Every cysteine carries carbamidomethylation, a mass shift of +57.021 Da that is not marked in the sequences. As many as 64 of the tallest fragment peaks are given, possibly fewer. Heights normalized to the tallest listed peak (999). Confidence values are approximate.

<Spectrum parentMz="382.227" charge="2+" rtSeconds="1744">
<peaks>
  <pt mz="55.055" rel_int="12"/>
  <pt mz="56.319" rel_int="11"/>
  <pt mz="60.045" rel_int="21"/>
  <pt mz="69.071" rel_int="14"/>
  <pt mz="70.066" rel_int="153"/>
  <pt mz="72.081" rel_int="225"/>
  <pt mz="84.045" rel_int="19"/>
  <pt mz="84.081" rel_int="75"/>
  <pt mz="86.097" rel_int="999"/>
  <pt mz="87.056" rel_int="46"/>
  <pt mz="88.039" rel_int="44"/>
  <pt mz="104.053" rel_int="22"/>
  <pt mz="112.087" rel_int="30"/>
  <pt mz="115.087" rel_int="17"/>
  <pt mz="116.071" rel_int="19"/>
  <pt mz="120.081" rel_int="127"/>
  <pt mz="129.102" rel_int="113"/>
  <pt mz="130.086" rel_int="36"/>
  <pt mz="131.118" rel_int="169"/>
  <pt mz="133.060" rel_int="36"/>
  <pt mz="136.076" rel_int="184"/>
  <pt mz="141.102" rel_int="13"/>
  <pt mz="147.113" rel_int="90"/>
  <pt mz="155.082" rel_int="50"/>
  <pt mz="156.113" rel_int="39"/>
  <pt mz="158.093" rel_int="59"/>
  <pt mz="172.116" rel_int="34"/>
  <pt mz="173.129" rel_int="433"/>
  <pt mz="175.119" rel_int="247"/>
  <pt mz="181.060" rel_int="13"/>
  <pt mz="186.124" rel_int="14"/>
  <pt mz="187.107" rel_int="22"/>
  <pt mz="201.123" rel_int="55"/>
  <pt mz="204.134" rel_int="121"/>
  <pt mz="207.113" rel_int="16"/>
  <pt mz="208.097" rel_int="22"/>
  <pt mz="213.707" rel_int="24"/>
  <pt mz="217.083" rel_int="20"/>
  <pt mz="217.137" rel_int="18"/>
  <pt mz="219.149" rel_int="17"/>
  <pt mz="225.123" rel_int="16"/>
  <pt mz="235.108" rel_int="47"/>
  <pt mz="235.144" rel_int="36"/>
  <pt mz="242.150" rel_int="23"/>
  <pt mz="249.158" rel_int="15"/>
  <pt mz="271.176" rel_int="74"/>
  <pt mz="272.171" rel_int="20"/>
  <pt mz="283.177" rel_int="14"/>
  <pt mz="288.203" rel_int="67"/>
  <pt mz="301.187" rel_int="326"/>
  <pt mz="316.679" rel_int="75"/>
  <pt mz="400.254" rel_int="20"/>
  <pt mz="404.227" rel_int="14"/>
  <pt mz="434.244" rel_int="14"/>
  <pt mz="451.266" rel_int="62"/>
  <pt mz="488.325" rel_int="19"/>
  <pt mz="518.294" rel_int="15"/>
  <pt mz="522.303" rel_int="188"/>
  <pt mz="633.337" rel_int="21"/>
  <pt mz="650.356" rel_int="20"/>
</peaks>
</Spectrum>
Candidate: LAGYAIR 0.75; other 0.25
Assignments: 175.119 = y1, 288.203 = y2, 522.303 = y4, 650.356 = y6, 242.150 = b3, 158.093 = y1-NH3, 271.176 = y2-NH3, 633.337 = y6-NH3, 86.097 = immonium L/I, 112.087 = immonium R-NH3, 136.076 = immonium Y

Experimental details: Sample organism: Hyphomicrobium sp. MC8b. Sample details: strain: MC8b; material: cells; medium: mineral minimal medium; time: exponential phase; genome: PRJEB40967. The digest was prepared with trypsin. The spectra were recorded on Q Exactive HF.